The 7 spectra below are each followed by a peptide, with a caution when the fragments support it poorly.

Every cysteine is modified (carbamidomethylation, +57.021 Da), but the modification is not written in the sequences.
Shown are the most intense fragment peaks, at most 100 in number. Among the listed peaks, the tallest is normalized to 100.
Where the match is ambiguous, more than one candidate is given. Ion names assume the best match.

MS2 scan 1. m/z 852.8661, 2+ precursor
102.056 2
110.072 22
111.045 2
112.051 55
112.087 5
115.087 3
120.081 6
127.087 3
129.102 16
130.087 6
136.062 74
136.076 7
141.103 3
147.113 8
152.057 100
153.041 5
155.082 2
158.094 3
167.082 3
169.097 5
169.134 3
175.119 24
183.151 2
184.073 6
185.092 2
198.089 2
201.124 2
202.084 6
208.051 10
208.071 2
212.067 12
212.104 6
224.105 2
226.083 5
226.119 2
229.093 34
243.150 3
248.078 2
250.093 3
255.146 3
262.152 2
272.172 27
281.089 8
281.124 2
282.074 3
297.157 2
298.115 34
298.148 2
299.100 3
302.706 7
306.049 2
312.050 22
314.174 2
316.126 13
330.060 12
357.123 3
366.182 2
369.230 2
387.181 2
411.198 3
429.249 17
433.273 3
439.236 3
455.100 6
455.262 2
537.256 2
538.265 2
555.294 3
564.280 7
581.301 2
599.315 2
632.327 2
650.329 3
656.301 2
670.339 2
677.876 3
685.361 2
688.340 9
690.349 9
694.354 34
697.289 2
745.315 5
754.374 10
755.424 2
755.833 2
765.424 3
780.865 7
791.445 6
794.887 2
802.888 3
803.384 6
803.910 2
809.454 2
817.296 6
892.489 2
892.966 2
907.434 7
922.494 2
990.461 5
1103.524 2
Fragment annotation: 147.113 is y1, 429.249 is y4, 697.289 is y6, 907.434 is y8, 229.093 is b2, 316.126 is b3, 129.102 is y1-H2O, 130.087 is y1-NH3, 201.124 is y2-NH3, 599.315 is y6-H3PO4, 809.454 is y8-H3PO4, 990.461 is y9-H3PO4, 212.067 is b2-NH3, 298.115 is b3-H2O, 299.100 is b3-NH3, 411.198 is b4-H2O
Proposed peptides: {"NNSISTT[+79.9663]PITS[+79.9663]PNAK": 0.55, "NNSIS[+79.9663]TTPITS[+79.9663]PNAK": 0.25, "NNSISTT[+79.9663]PIT[+79.9663]SPNAK": 0.10, "NNSIST[+79.9663]TPITS[+79.9663]PNAK": 0.05}
Localization is not certain.
Protein: C2H2-type domain-containing protein (NCU09252, Q7SF58); Taxon: Neurospora crassa; Measured neutral mass: 1703.718 Da

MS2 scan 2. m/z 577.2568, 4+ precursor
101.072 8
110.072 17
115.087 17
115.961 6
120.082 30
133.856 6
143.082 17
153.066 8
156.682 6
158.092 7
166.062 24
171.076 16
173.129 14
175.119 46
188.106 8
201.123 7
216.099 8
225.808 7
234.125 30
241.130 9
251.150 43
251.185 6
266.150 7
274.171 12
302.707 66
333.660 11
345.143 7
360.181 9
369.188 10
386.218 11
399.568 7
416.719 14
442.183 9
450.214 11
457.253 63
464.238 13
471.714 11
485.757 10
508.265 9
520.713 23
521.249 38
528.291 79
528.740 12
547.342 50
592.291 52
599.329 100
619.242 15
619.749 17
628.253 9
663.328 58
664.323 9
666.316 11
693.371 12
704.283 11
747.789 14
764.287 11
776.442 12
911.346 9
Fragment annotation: 175.119 is y1, 450.214 is y3, 521.249 is y4, 592.291 is y5, 663.328 is y6, 764.287 is b6, 911.346 is b7, 520.713 is b8 2+, 628.253 is b10 2+, 158.092 is y1-NH3, 153.066 is y2-NH3 2+, 386.218 is y3-CH4SO, 457.253 is y4-CH4SO, 528.291 is y5-CH4SO, 599.329 is y6-CH4SO, 241.130 is b2-NH3, 464.238 is b4-H3PO4, 666.316 is b6-H3PO4, 333.660 is b6-H3PO4 2+, 471.714 is b8-H3PO4 2+, 528.740 is b9-H3PO4 2+, 619.242 is b10-H2O 2+, 619.749 is b10-NH3 2+, 345.143 is int. ENT, 101.072 is immonium Q, 110.072 is immonium H, 120.082 is immonium F
Proposed peptides: {"TRS[+79.9663]HMAFENTSTSIAAAQM[+15.9949]R": 0.75, "T[+79.9663]RSHMAFENTSTSIAAAQM[+15.9949]R": 0.25}
Localization is not certain.
Protein: UTP--glucose-1-phosphate uridylyltransferase (NCU02797, Q7SEL5); Taxon: Neurospora crassa; Measured neutral mass: 2304.998 Da

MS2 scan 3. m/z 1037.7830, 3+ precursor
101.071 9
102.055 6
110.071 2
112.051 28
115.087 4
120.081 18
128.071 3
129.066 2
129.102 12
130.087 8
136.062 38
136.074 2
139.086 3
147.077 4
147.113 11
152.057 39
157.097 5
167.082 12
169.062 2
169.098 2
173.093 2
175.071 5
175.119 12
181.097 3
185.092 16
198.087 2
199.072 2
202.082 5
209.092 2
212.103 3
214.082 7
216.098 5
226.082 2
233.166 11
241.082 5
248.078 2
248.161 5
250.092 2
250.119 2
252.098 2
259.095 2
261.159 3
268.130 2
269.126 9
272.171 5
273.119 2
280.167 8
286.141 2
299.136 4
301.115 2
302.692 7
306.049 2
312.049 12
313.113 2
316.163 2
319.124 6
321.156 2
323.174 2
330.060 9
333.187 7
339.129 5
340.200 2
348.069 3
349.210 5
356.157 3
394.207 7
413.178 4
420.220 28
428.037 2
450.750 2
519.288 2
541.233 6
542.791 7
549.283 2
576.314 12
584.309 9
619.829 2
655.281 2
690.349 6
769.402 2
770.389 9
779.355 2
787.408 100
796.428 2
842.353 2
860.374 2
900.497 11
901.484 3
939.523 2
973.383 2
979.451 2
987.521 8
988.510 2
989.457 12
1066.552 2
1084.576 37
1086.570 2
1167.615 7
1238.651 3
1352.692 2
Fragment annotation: 175.119 is y1, 333.187 is y3, 420.220 is y4, 519.288 is y5, 576.314 is y6, 690.349 is y7, 787.408 is y8, 394.207 is y8 2+, 900.497 is y9, 450.750 is y9 2+, 987.521 is y10, 1084.576 is y11, 542.791 is y11 2+, 175.071 is b2, 319.124 is b4, 973.383 is b10, 316.163 is y3-NH3, 769.402 is y8-H2O, 770.389 is y8-NH3, 1066.552 is y11-H2O, 1167.615 is y12-H3PO4, 584.309 is y12-H3PO4 2+, 1238.651 is y13-H3PO4, 619.829 is y13-H3PO4 2+, 1352.692 is y14-H3PO4, 214.082 is b3-H2O, 301.115 is b4-H2O, 147.077 is a2, 129.102 is int. GV-CO, 157.097 is int. GV, 167.082 is int. SP-H2O, 185.092 is int. SP, 198.087 is int. QS-H2O, 202.082 is int. SN, 212.103 is int. PN, 216.098 is int. QS, 269.126 is int. PNG, 273.119 is int. GQS, 299.136 is int. PSN, 413.178 is int. PSNN, 541.233 is int. PSNNQ, 655.281 is int. PSNNQN, 101.071 is immonium Q
Proposed peptides: {"SSGSPSNNQNSNGQSQSNAT[+79.9663]PSLPNGVSGTR": 0.99}
Monoisotopic mass: 3110.3287 Da; Matched intensity: 56%; Protein: Uncharacterized protein (NCU01391, Q1K6Z4); Taxon: Neurospora crassa; Measured neutral mass: 3110.327 Da

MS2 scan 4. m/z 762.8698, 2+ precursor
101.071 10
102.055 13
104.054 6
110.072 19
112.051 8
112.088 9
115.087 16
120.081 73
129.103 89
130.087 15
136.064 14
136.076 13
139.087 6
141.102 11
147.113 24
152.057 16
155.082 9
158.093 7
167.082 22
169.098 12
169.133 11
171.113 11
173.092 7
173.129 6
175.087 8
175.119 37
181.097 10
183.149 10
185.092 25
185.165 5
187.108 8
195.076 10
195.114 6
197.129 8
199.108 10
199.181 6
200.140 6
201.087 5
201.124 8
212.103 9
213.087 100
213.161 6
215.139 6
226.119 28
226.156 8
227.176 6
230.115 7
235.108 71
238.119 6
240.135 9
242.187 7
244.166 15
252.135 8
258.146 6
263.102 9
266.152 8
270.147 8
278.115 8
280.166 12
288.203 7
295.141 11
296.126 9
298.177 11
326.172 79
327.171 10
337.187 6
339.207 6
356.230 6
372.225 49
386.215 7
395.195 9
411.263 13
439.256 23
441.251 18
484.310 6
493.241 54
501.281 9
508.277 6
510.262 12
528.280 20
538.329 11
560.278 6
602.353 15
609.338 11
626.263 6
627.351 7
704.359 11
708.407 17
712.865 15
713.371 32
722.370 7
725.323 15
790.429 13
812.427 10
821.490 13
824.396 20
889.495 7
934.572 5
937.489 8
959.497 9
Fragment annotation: 147.113 is y1, 372.225 is y3, 626.263 is y5, 725.323 is y6, 824.396 is y7, 937.489 is y8, 263.102 is b2, 129.103 is y1-H2O, 130.087 is y1-NH3, 258.146 is y2-NH3, 441.251 is y4-H3PO4, 528.280 is y5-H3PO4, 627.351 is y6-H3PO4, 235.108 is a2, 326.172 is int. PDL, 439.256 is int. PDLL, 538.329 is int. PDLLV, 101.071 is immonium Q, 120.081 is immonium F
Proposed peptides: {"DFPDLLVVSS[+79.9663]PQK": 0.95, "DFPDLLVVS[+79.9663]SPQK": 0.05}
Localization is not certain.
Monoisotopic mass: 1523.7273 Da; Matched intensity: 36%; Protein: Polynucleotide 5'-hydroxyl-kinase GRC3 (NCU02237, Q7S442); Taxon: Neurospora crassa; Measured neutral mass: 1523.725 Da

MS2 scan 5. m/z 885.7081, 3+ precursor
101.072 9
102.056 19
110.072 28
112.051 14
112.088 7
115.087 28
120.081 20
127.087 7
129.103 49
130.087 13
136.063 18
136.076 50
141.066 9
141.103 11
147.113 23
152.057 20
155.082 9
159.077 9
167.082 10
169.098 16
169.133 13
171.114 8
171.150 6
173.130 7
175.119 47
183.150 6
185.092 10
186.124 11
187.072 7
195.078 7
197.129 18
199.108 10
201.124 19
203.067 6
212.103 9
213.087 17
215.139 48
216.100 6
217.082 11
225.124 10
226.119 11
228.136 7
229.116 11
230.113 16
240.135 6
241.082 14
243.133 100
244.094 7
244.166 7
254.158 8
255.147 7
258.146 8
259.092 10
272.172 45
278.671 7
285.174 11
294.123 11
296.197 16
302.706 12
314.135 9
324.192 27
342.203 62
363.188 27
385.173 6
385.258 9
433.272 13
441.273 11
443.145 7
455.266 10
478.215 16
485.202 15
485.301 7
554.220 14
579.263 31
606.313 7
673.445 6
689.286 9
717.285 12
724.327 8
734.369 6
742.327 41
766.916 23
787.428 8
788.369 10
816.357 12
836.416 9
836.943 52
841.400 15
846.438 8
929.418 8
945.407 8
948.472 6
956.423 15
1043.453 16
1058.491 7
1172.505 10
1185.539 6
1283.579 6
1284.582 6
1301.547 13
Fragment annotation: 147.113 is y1, 363.188 is y3, 478.215 is y4, 579.263 is y5, 742.327 is y6, 841.400 is y7, 956.423 is y8, 1043.453 is y9, 1172.505 is y10, 1301.547 is y11, 243.133 is b2, 342.203 is b3, 441.273 is b4, 129.103 is y1-H2O, 130.087 is y1-NH3, 258.146 is y2-H2O, 225.124 is b2-H2O, 324.192 is b3-H2O, 102.056 is a1, 215.139 is a2, 296.197 is int. VVP, 314.135 is int. PDT, 485.202 is int. PDTGN, 136.076 is immonium Y
Proposed peptides: {"ELVVPDTGNS[+79.9663]YVEESDVYTDSEK": 0.40, "ELVVPDT[+79.9663]GNSYVEESDVYTDSEK": 0.30, "ELVVPDTGNSY[+79.9663]VEESDVYTDSEK": 0.15}
Localization is not certain.
Protein: SUN domain-containing protein (NCU04440, Q7RZ34); Taxon: Neurospora crassa; Measured neutral mass: 2654.102 Da

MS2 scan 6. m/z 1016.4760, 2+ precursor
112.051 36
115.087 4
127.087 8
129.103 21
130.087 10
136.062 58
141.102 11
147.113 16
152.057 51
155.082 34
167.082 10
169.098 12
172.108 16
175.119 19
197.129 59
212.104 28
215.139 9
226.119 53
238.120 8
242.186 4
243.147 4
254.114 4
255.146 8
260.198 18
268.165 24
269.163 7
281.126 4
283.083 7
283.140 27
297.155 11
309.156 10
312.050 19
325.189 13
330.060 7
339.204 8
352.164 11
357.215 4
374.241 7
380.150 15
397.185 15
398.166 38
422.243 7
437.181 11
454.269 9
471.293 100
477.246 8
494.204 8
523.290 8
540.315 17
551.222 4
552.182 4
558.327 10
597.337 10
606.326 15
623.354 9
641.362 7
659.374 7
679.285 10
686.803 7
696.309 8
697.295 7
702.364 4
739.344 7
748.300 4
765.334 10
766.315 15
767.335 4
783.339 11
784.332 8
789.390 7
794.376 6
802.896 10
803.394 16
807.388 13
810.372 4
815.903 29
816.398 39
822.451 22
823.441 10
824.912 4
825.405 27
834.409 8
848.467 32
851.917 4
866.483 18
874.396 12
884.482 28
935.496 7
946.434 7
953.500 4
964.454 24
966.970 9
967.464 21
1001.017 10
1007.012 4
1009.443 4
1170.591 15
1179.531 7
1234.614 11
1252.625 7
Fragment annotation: 147.113 is y1, 260.198 is y2, 374.241 is y3, 471.293 is y4, 558.327 is y5, 659.374 is y6, 884.482 is y9, 1179.531 is y12, 215.139 is b2, 129.103 is y1-H2O, 130.087 is y1-NH3, 242.186 is y2-H2O, 357.215 is y3-NH3, 454.269 is y4-NH3, 540.315 is y5-H2O, 641.362 is y6-H2O, 866.483 is y9-H2O, 953.500 is y10-H3PO4, 1252.625 is y15-H3PO4, 824.912 is y20-H3PO4 2+, 197.129 is b2-H2O, 268.165 is b3-H2O, 422.243 is b5-H2O, 964.454 is b13-NH3, 226.119 is int. APG, 283.140 is int. PGAG, 297.155 is int. APGA, 325.189 is int. PNL, 397.185 is int. PGAGN
Proposed peptides: {"LTAPGAGNGGGGAS[+79.9663]PGATSPNLK": 0.50, "LTAPGAGNGGGGASPGATS[+79.9663]PNLK": 0.35, "LTAPGAGNGGGGASPGAT[+79.9663]SPNLK": 0.10}
Localization is not certain.
Protein: Dynactin, 150 kDa isoform (ro-3, Q01397); Taxon: Neurospora crassa; Measured neutral mass: 2030.937 Da

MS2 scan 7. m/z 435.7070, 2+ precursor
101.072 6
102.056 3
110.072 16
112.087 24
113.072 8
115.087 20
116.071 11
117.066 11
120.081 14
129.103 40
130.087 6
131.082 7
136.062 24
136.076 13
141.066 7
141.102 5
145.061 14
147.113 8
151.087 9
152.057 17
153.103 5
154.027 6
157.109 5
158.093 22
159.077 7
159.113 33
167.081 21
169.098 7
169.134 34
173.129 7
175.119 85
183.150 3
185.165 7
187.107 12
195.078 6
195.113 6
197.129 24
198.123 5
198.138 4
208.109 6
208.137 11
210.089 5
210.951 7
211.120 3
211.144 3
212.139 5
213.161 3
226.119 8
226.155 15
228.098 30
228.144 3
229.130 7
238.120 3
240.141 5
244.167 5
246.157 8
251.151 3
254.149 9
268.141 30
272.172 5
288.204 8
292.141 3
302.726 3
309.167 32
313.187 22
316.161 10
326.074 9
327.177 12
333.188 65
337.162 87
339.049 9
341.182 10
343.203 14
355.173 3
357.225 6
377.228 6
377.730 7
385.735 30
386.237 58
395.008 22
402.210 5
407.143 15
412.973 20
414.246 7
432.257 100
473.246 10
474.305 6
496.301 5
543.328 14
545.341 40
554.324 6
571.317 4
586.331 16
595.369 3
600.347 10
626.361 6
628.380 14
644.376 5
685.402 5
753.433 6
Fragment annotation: 175.119 is y1, 246.157 is y2, 333.188 is y3, 432.257 is y4, 545.341 is y5, 145.061 is b2, 326.074 is b3, 157.109 is y1-H2O, 158.093 is y1-NH3, 228.144 is y2-H2O, 229.130 is y2-NH3, 316.161 is y3-NH3, 414.246 is y4-H2O, 628.380 is y6-H3PO4, 685.402 is y7-H3PO4, 343.203 is y7-H3PO4 2+, 228.098 is b3-H3PO4, 341.182 is b4-H3PO4, 117.066 is a2, 112.087 is immonium R-NH3
Proposed peptides: {"SGT[+79.9663]LVSAR": 0.99}
Monoisotopic mass: 869.4008 Da; Matched intensity: 33%; Protein: M protein, serotype 2.1 (NCU08962, Q7S7F2); Taxon: Neurospora crassa; Measured neutral mass: 869.399 Da

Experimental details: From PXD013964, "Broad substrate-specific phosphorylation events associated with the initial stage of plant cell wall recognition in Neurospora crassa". The specimen is from Neurospora crassa. Proteins were digested with trypsin. Measured on Q Exactive.